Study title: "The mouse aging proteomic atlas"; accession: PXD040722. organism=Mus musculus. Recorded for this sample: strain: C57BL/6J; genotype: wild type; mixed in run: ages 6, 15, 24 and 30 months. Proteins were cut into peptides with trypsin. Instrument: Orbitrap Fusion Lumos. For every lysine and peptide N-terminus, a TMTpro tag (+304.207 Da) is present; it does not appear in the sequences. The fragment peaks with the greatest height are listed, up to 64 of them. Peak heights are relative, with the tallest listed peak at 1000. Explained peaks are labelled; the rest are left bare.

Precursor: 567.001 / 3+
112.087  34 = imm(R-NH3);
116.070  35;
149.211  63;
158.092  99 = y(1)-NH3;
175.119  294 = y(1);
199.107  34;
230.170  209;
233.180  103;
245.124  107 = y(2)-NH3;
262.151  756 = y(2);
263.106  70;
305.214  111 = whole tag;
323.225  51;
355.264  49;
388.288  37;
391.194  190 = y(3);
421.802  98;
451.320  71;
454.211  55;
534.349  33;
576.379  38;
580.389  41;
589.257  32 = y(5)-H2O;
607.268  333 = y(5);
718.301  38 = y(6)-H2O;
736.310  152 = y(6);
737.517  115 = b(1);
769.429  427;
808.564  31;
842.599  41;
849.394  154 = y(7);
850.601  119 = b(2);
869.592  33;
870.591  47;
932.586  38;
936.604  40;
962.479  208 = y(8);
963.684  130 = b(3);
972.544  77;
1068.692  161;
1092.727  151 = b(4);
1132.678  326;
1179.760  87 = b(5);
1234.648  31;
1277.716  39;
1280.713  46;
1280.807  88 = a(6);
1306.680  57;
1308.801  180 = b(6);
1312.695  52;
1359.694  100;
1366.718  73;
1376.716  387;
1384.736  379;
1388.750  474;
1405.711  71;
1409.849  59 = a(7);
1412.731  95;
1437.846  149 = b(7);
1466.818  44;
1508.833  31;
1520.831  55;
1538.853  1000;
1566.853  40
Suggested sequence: KLLESEESR, 99%
Modifications: only the fixed ones
Theoretical neutral mass: 1697.9809 Da
Share of listed intensity explained: 41%
Bond coverage: 8 of 8
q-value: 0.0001